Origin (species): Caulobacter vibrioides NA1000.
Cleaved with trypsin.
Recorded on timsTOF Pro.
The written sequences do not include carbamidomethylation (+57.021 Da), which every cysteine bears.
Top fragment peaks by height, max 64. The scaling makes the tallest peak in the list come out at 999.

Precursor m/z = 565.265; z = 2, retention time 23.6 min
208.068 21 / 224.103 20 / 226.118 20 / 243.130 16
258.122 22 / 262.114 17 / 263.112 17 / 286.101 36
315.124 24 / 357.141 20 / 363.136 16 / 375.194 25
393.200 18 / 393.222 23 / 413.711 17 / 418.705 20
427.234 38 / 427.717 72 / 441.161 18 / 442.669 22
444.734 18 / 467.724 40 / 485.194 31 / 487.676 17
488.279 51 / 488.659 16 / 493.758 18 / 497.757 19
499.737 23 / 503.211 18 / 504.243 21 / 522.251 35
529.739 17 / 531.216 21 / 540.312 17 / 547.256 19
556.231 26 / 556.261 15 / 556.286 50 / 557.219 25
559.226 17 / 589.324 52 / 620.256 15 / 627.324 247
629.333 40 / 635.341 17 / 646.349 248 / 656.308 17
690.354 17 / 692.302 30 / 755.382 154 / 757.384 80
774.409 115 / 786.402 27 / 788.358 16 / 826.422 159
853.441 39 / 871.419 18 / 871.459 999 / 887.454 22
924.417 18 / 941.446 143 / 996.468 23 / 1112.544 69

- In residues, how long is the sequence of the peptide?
  Its length is 10 residues.

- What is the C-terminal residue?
  R (arginine).

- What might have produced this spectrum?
  STDAQAYFAR - almost certain

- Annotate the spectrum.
  - 286.101: b(3)-H2O
- 357.141: b(4)-H2O
- 393.222: y(3)
- 413.711: y(7)(2+)
- 485.194: b(5)-H2O
- 503.211: b(5)
- 556.231: b(6)-H2O
- 556.261: p-H2O(2+)
- 556.286: y(4)
- 557.219: b(6)-NH3
- 627.324: y(5)
- 755.382: y(6)
- 826.422: y(7)
- 924.417: y(8)-NH3
- 941.446: y(8)

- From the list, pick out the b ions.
  b5.